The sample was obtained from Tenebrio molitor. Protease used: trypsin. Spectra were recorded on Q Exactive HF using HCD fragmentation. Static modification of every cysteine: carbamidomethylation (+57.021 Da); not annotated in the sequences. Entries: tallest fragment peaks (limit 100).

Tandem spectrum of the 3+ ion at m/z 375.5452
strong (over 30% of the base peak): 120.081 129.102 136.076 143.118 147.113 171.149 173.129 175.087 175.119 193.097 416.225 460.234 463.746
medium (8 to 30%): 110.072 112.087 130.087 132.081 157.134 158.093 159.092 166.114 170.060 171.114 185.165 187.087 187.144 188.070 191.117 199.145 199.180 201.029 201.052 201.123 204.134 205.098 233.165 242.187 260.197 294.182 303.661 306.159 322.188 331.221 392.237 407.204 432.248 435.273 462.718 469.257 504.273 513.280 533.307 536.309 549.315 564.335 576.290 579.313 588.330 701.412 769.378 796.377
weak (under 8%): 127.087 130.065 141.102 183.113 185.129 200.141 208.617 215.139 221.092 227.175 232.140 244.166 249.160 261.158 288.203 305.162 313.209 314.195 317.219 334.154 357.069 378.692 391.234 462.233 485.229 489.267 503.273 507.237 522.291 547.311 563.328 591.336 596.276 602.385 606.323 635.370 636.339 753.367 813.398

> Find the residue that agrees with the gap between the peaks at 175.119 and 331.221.
Observed difference: 156.102. Matching residue: arginine (R). Residue mass: 156.101.

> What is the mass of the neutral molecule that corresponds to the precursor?
The expression (m/z − 1.00728) × 3 evaluates to 1123.614 Da.

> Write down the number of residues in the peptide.
Length: 9 residues.

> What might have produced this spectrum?
VVIGYFDRR
ID confidence: 99%

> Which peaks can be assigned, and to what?
112.087 imm(R-NH3) | 120.081 imm(F) | 136.076 imm(Y) | 158.093 y1-NH3 | 166.114 y2²⁺ | 171.149 a2 | 175.119 y1 | 199.145 b2 | 313.209 y2-H2O | 314.195 y2-NH3 | 331.221 y2 | 378.692 y5²⁺ | 407.204 y6²⁺ | 463.746 y7²⁺ | 504.273 y8-H2O²⁺ | 513.280 y8²⁺ | 576.290 y4-NH3 | 796.377 y6-NH3 | 813.398 y6